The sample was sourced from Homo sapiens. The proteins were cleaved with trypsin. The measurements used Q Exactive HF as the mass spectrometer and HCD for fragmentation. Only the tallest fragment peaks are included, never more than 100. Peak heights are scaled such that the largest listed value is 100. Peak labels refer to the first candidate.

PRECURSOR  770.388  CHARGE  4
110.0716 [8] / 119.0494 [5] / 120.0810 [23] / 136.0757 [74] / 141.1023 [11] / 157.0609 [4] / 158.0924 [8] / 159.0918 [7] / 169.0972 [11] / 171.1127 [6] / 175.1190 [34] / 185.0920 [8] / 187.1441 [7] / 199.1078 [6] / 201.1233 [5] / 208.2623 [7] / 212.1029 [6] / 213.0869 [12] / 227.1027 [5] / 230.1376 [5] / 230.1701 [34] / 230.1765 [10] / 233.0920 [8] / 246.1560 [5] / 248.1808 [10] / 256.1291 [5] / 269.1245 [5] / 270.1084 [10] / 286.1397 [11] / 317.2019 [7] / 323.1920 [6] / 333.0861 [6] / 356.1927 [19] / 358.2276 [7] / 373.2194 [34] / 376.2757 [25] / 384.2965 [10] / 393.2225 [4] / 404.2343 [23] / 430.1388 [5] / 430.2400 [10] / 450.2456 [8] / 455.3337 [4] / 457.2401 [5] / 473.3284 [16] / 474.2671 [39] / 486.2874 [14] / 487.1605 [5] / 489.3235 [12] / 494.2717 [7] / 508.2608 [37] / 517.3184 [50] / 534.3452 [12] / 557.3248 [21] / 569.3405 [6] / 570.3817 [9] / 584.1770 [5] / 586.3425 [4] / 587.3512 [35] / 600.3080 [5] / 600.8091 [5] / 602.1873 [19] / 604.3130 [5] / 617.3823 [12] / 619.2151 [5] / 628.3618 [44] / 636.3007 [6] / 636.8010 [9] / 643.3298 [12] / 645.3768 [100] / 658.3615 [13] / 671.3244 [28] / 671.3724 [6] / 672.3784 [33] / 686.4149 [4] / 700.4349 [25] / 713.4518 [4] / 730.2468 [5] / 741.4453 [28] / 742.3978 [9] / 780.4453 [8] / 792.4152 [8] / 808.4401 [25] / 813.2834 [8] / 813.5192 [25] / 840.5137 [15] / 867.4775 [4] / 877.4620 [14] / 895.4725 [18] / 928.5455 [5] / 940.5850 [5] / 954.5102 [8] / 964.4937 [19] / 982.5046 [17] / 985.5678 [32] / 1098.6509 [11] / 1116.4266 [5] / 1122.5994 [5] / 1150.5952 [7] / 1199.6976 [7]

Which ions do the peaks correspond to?
  175.1190 y1 +R
  373.2194 y3 +PT
  474.2671 y4 +T
  587.3512 y5 +L
  700.4349 y6 +L
  813.5192 y7 +L
  928.5455 y8 +D
  985.5678 y9 +G
  1098.6509 y10 +L
  1199.6976 y11 +T
  317.2019 b1 +[TMT6plex]-S
  404.2343 b2 +S
  517.3184 b3 +L
  645.3768 b4 +Q
  808.4401 b5 +Y
  895.4725 b6 +S
  982.5046 b7 +S
  1150.5952 b9 +PA
  158.0924 y1-NH3
  356.1927 y3-NH3
  457.2401 y4-NH3
  569.3405 y5-H2O
  877.4620 b6-H2O
  964.4937 b7-H2O
  489.3235 a3
  617.3823 a4
  780.4453 a5
  867.4775 a6
  954.5102 a7
  1122.5994 a9
  141.1023 internal PA-CO
  169.0972 internal PA
  171.1127 internal LG
  185.0920 internal SP
  199.1078 internal TP
  201.1233 internal SL
  213.0869 internal PD
  256.1291 internal SPA
  270.1084 internal PDG
  286.1397 internal LGD
  333.0861 internal DGC[Carbamidomethyl]
  430.1388 internal PDGC[Carbamidomethyl]
  487.1605 internal PDGC[Carbamidomethyl]G
  602.1873 internal PDGC[Carbamidomethyl]GD
  136.0757 imm(Y)
  230.1701 tag ion

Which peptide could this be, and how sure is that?
[TMT6plex]-SSLQYSSPAPDGC[Carbamidomethyl]GDQTLGDLLLTPTR (confidence 0.99)

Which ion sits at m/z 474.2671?
m/z 474.2671 = y4; the last 4 residues (TPTR), charge 1+.

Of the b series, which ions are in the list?
b1, b2, b3, b4, b5, b6, b7 and b9.